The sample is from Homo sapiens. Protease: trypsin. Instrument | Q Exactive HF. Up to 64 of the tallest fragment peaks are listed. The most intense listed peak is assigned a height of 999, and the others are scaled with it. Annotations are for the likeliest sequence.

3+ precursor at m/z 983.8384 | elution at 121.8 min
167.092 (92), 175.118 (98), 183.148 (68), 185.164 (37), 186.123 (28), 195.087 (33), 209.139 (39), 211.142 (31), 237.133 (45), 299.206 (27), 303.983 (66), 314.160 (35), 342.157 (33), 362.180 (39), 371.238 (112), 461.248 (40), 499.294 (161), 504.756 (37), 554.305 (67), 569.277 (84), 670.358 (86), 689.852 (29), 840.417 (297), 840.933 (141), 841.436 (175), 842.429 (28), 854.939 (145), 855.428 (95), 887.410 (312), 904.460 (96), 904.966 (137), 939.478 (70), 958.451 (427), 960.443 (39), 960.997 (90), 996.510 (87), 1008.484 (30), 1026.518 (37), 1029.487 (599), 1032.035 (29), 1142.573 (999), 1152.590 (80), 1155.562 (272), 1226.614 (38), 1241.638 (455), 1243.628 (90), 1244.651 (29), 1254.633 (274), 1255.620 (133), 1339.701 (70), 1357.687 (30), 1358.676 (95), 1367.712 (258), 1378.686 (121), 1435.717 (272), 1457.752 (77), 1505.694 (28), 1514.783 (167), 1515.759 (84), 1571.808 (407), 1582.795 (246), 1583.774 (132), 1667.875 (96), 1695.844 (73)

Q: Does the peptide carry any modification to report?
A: Yes, it carries carbamidomethylation on C22.

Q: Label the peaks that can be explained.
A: internal-GH-CO (167.09), y1+ (175.12), y3++ (186.12), internal-GH (195.09), internal-HV-CO (209.14), internal-HV (237.13), internal-FGH (342.16), y3+ (371.24), b9-H2O++ (461.25), b5+ (499.29), b10-H2O++ (504.76), b11-H2O++ (569.28), y6+ (670.36), y13++ (689.85), b8+ (840.42), b16++ (854.94), y8+ (887.41), b17++ (904.46), b17++ M+1 (904.97), b9+ (939.48), y9+ (958.45), b18++ (961.00), b10+ (1026.52), y10+ (1029.49), b20++ (1032.04), y11+ (1142.57), b11+ (1155.56), y12+ (1241.64), b12+ (1254.63), b13+ (1367.71), y13+ (1378.69), y14+ (1435.72), b14+ (1514.78), b15+ (1571.81), y15+ (1582.80)

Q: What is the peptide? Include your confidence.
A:
1. RATVAPEDVSEVIFGHVLAAGC(cam)GQNPVR, confident

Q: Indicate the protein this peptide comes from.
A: Acetyl-CoA acetyltransferase, cytosolic (ACAT2, Q9BWD1), residues 44 to 71.